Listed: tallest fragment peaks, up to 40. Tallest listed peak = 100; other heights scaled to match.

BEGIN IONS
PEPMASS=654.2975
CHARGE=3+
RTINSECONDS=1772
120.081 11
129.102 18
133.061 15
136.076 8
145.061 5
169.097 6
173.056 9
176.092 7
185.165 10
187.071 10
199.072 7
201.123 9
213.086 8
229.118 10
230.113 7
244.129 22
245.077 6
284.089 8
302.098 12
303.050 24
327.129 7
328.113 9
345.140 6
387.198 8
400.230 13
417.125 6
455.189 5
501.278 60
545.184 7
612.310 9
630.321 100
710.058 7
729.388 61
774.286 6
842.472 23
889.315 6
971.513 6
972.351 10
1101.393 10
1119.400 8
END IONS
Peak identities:
244.13 y3 +PAG
400.23 y4 +R
501.28 y5 +T
630.32 y6 +E
729.39 y7 +V
842.47 y8 +L
971.51 y9 +E
173.06 b2 +DG
302.10 b3 +E
417.13 b4 +D
545.18 b5 +Q
774.29 b7 +TQ
889.32 b8 +D
1119.40 b10 +TE
612.31 y6-H2O
284.09 b3-H2O
972.35 b9-H2O
1101.39 b10-H2O
145.06 a2
169.10 int PA
187.07 int GE
201.12 int VE-CO
229.12 int VE
230.11 int QT
245.08 int ED
327.13 int DQT-H2O
345.14 int DQT
387.20 int ETR
First choice: DGEDQTQDTELVETRPAG [99%]
PTMs: none
Calculated mass: 1959.8658 Da
Error: +2.5 ppm
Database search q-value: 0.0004
Neutral mass: 1959.871 Da
Termini: one end was not made by the enzyme
Order not fixed by the main ion series: D1-G2, T6-Q7, P16-G18

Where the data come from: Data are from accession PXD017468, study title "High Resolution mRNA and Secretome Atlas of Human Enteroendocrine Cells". The sample was obtained from Homo sapiens. Human gut organoids were induced to form enteroendocrine cells by transient NEUROG3 expression to map the hormones and peptides these cells secrete. Conditioned media from forskolin-stimulated organoids were split by a 10 kDa filter, and the endogenous peptide filtrate was analysed by LC-MS. Ileal enteroendocrine organoid secretomes are compared with control organoids in triplicate. Recorded for this sample: material: organoid conditioned medium; treatment: forskolin; dose: 10 µM; time: 24 h secretion after 5 days differentiation; extract: 10 kDa filtrate, endogenous peptides. Proteins were cut into peptides with trypsin. Instrument used: Q Exactive HF. Fragmentation used: HCD.